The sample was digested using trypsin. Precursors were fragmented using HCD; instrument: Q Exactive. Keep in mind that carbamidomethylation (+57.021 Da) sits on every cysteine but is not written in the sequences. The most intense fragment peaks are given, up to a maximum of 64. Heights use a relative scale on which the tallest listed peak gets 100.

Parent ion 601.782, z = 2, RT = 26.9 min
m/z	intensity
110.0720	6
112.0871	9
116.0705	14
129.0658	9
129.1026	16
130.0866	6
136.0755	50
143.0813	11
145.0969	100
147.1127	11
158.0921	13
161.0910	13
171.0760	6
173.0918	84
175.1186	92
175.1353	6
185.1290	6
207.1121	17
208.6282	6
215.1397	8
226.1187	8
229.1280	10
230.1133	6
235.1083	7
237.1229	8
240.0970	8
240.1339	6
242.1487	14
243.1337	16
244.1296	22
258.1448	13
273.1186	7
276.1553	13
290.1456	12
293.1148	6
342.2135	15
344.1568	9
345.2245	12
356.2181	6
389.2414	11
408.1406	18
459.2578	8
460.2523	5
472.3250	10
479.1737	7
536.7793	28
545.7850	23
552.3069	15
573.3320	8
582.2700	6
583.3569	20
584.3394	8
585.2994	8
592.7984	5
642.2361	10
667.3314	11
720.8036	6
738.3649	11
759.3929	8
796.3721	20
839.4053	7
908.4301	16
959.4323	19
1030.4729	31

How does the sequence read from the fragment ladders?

Precursor neutral mass is 1201.549 Da (m/z 601.782, charge state 2+).

y series from the C-terminal end, starting value H2O + H+ (19.018):
y1 147.1127: +128.0949 = K
y2 276.1553: +129.0426 = E
y3 389.2414: +113.0861 = L/I
y4 552.3069: +163.0655 = Y
y5 667.3314: +115.0245 = D
y6 796.3721: +129.0407 = E
y7 959.4323: +163.0602 = Y
y8 1030.4729: +71.0406 = A
Interval from the last y ion to the full peptide (MH+): 172.08 = a gap that fits A + T (order open)

Reading the b ions from the N-terminus, with a proton (1.007) as the start:
b2 173.0918: +172.0845 = a gap that fits A + T (order open)
b3 244.1296: +71.0378 = A

These steps get as far as (172.0845 Da)AYEDYLEK, leaving the gaps open. I and L are not distinguished.

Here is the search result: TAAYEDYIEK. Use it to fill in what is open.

- TA: calculated 172.085, observed 172.0845
The whole peptide comes to 1201.550 Da, against 1201.549 measured.

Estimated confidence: 0.99
Ions assigned:
y1-H2O 129.10
y1-NH3 130.09
imm(Y) 136.08
internal AA 143.08
a2 145.10
y1 147.11
b2 173.09
internal AY-CO 207.11
internal IE-CO 215.14
b3-H2O 226.12
internal AY 235.11
internal IE 243.13
b3 244.13
y2-H2O 258.14
y2 276.16
internal YE 293.11
y3 389.24
internal YED 408.14
internal AYED 479.17
y4 552.31
y5 667.33
y6 796.37
y7 959.43
y8 1030.47